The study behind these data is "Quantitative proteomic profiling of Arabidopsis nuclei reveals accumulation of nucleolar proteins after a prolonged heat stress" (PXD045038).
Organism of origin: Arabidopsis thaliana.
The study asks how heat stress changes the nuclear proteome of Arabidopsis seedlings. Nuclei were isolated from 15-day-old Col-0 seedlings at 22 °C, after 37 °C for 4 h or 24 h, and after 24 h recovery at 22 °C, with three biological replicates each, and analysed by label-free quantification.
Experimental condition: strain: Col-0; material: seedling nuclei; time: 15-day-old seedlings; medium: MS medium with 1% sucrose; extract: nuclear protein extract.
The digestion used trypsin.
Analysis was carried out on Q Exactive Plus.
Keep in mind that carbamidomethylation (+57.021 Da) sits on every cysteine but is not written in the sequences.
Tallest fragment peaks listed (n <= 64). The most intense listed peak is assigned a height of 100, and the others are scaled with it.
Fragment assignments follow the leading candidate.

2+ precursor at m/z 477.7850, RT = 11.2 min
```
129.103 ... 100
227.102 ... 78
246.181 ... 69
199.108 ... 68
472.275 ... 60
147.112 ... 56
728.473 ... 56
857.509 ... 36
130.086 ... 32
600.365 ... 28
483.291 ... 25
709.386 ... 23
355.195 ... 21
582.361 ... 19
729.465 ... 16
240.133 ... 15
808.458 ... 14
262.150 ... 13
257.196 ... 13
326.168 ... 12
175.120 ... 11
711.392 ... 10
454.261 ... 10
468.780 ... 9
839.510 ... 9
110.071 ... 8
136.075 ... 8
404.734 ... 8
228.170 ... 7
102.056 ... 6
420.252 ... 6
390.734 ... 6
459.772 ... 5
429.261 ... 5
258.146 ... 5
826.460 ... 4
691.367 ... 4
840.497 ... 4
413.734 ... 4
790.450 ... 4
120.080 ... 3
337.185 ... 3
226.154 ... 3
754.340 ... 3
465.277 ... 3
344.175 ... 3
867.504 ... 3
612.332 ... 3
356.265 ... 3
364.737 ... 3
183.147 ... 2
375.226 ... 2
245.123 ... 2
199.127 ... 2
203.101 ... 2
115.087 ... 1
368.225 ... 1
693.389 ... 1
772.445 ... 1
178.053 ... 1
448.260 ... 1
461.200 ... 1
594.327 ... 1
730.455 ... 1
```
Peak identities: 147.112 -> y1 | 246.181 -> y2 | 375.226 -> y3 | 472.275 -> y4 | 600.365 -> y5 | 728.473 -> y6 | 364.737 -> y6^2 | 857.509 -> y7 | 429.261 -> y7^2 | 227.102 -> b2 | 355.195 -> b3 | 483.291 -> b4 | 709.386 -> b6 | 808.458 -> b7 | 404.734 -> b7^2 | 129.103 -> y1-H2O | 130.086 -> y1-NH3 | 228.170 -> y2-H2O | 454.261 -> y4-H2O | 582.361 -> y5-H2O | 839.510 -> y7-H2O | 840.497 -> y7-NH3 | 420.252 -> y7-H2O^2 | 337.185 -> b3-H2O | 465.277 -> b4-H2O | 691.367 -> b6-H2O | 790.450 -> b7-H2O | 199.108 -> a2 | 468.780 -> precursor-H2O^2 | 226.154 -> internal KP | 240.133 -> internal EK-H2O | 257.196 -> internal KK | 258.146 -> internal EK | 326.168 -> internal PEV | 102.056 -> E immonium
Call: PEKKPEVK (99%)
Molecular formula: C43H75N11O13; Matched intensity: 87%; Cleavages seen: 7 of 7; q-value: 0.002; Measured neutral mass: 953.555 Da